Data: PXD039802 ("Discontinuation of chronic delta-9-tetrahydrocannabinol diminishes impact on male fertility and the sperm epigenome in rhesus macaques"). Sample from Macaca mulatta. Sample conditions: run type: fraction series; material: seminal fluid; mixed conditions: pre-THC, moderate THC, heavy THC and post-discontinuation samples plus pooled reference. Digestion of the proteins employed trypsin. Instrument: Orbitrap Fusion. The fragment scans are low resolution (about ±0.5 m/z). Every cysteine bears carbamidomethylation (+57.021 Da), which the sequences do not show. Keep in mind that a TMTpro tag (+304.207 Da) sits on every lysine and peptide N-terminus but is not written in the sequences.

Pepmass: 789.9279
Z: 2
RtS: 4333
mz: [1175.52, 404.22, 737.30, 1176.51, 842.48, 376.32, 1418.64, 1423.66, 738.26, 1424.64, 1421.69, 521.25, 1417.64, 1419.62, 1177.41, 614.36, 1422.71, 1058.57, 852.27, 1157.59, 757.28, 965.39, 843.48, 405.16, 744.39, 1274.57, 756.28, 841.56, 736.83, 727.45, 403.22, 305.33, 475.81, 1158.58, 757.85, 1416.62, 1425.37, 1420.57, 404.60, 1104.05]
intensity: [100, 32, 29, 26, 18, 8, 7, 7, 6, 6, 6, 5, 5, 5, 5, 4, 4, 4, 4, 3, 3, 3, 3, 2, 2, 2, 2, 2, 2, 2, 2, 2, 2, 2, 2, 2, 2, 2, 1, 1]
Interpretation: VPIIDSEVCSR (confident)
Modifications: only the fixed ones; Molecular formula: C61[13C]7H116N16[15N]2O22S; Monoisotopic mass: 1577.8408 Da; Explained intensity: 75%; Neutral mass: 1577.841 Da; Residues whose order the peaks leave open: P2-I3, S6-E7, V8-R11
Fragment matches: 376.32 (a1), 404.22 (b1), 521.25 (y4), 614.36 (b3), 727.45 (b4), 737.30 (y6), 738.26 (y6 M+1), 842.48 (b5), 843.48 (b5 M+1), 852.27 (y7), 965.39 (y8), 1058.57 (b7), 1175.52 (y10), 1176.51 (y10 M+1)